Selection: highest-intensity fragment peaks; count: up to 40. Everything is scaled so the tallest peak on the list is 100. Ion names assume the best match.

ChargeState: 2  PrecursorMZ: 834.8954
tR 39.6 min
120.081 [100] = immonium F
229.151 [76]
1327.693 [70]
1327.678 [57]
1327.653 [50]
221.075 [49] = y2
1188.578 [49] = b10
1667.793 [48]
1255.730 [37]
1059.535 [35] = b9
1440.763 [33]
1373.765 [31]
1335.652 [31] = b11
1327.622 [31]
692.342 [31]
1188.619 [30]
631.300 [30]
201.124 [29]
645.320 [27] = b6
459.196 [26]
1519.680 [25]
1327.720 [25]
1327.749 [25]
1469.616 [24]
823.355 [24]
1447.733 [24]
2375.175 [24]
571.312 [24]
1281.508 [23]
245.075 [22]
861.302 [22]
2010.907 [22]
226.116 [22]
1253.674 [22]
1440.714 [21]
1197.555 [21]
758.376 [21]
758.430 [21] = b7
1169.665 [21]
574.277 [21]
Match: SDLNKSIWDEFISD
Probability correct: 90%
Modified residues: none
Calculated monoisotopic mass: 1667.7679 Da
Mass error: +5.0 ppm
Matched intensity: 24%
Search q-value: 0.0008
Source protein: Claudin domain-containing protein 1 (CLDND1, Q9NY35)
Observed mass: 1667.776 Da
Order taken from the database: S1-S6, W8-D9, S13-D14

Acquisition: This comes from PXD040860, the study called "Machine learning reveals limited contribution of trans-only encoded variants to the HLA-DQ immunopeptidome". The sample originates from Homo sapiens. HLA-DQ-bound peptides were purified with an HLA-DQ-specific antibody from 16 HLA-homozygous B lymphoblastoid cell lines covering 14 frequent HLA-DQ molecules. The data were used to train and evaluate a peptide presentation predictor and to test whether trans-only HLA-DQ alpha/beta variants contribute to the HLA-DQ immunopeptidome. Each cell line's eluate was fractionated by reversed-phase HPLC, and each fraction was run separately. Conditions of this sample: run type: fraction series; strain: IHW09063; material: HLA-homozygous B lymphoblastoid cells; medium: RPMI with 15% fetal bovine serum and sodium pyruvate; extract: HLA-DQ-bound peptides (SPVL3 antibody affinity eluate); fraction: RP-HPLC fraction 25. Protease digestion: not performed. Spectra were acquired on TripleTOF 5600.